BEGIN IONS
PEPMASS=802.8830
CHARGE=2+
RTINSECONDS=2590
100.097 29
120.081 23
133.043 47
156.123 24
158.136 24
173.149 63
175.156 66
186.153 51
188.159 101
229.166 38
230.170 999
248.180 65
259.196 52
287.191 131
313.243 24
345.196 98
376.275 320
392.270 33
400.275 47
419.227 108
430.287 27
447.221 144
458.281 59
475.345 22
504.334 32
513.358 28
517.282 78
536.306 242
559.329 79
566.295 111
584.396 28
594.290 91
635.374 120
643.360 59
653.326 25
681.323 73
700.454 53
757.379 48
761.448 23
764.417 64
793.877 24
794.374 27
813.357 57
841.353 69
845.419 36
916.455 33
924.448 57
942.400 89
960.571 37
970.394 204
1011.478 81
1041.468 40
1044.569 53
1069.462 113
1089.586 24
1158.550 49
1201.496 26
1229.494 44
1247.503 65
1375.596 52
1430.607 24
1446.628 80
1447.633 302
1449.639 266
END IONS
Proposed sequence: [TMT6plex]-GC[Carbamidomethyl]FSC[Carbamidomethyl]EVC[Carbamidomethyl]K[TMT6plex] [secure]
Modifications: a TMT 6/10/11-plex tag on the N-terminus, carbamidomethylation on C2, carbamidomethylation on C5, carbamidomethylation on C8 and a TMT 6/10/11-plex tag on K9 | Elemental formula: C61[13C]8H111N15[15N]2O20S3 | Bond coverage: 8 of 8 | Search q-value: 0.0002 | Observed mass: 1603.751 Da
Ions assigned: 230.170 [cleaved tag]; 376.275 [y1]; 536.306 [y2]; 970.394 [b6]; 447.221 [b2]; 287.191 [b1]; 635.374 [y3]; 1069.462 [b7]; 566.295 [a3]; 419.227 [a2]; 594.290 [b3]; 942.400 [a6]; 1011.478 [y6]; 681.323 [b4]; 841.353 [b5]; 764.417 [y4]; 924.448 [y5]; 813.357 [a5]; 259.196 [a1]; 1158.550 [y7]; 133.043 [immonium C(cam)]; 1229.494 [b8]; 1041.468 [a7]; 794.374 [parent-NH3++]; 1201.496 [a8]; 653.326 [a4]; 793.877 [parent-H2O++]; 120.081 [immonium F]

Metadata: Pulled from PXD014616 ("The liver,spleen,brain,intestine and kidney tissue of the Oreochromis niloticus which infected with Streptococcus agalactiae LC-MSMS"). This sample is of Oreochromis niloticus niloticus origin. Protease used: trypsin. Setup: Q Exactive, HCD.